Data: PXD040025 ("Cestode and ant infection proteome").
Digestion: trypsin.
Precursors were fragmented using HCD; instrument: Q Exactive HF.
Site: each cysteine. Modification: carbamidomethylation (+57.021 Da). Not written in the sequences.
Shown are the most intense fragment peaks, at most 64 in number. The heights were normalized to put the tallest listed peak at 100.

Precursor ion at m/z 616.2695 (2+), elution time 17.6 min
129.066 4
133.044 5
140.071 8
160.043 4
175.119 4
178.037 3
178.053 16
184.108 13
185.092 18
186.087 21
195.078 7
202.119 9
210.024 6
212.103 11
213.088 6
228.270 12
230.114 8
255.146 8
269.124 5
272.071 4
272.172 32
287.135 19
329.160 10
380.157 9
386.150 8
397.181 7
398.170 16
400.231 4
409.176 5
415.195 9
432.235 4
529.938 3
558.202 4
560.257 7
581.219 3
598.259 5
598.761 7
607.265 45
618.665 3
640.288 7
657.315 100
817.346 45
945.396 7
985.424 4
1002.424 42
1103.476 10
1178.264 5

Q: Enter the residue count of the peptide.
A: The peptide is 10 residues long.

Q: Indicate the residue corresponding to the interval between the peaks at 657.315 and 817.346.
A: Difference 160.031, in line with cysteine (C) with carbamidomethylation (residue mass 160.031).

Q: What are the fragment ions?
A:
Imm-C(cam)	133.044
y1	175.119
internal GQ	186.087
a2	202.119
b2-H2O	212.103
b2-NH3	213.088
b2	230.114
y2-NH3	255.146
b3-H2O	269.124
y2	272.172
b3	287.135
y5++	329.160
internal QCP	386.150
b4-H2O	397.181
b4-NH3	398.170
y3	400.231
y6++	409.176
b4	415.195
b5-NH3	558.202
y4	560.257
precursor-H2O++	607.265
y5-NH3	640.288
y5	657.315
y6	817.346
y7	945.396
y8	1002.424
y9	1103.476

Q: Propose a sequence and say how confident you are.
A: QTGQCPCQPR
Assignment confidence: 99%

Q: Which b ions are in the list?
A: b2, b3 and b4.